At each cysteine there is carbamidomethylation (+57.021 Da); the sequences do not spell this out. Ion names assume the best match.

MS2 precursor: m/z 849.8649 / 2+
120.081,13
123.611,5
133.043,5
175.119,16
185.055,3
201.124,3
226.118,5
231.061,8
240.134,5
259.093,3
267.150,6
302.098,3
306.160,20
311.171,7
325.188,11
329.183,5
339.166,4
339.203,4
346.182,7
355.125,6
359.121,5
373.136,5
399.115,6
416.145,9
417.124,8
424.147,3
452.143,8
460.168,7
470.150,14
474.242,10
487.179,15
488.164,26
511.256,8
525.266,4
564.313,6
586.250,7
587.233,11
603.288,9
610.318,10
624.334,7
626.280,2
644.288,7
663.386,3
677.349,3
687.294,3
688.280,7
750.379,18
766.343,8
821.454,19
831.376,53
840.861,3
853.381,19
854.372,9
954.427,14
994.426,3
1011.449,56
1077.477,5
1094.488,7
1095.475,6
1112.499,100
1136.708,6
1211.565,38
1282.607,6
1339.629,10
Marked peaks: 175.119 -> y1 | 346.182 -> y3 | 474.242 -> y4 | 603.288 -> y5 | 766.343 -> y6 | 853.381 -> y7 | 954.427 -> y8 | 1011.449 -> y9 | 1112.499 -> y10 | 1211.565 -> y11 | 1282.607 -> y12 | 1339.629 -> y13 | 231.061 -> b2 | 417.124 -> b4 | 488.164 -> b5 | 587.233 -> b6 | 688.280 -> b7 | 994.426 -> y9-NH3 | 1094.488 -> y10-H2O | 1095.475 -> y10-NH3 | 399.115 -> b4-H2O | 470.150 -> b5-H2O | 460.168 -> a5 | 840.861 -> prec-H2O++ | 201.124 -> int. VT | 302.098 -> int. DQ(+0.98)G | 329.183 -> int. GAVT | 373.136 -> int. DQ(+0.98)GA
Potential peptides:
1. DDQ(+0.98)GAVTGTSYEQGNR - highly likely, 95%
Mods: deamidation on Q3
Chemical formula: C67H103N21O31
Intensity explained: 58%
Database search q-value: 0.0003
Neutral mass: 1697.715 Da
Residues the ladder does not order: G14-N15

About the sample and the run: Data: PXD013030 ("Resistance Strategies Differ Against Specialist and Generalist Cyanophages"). The digestion used trypsin. Run on Q Exactive, fragmented with HCD.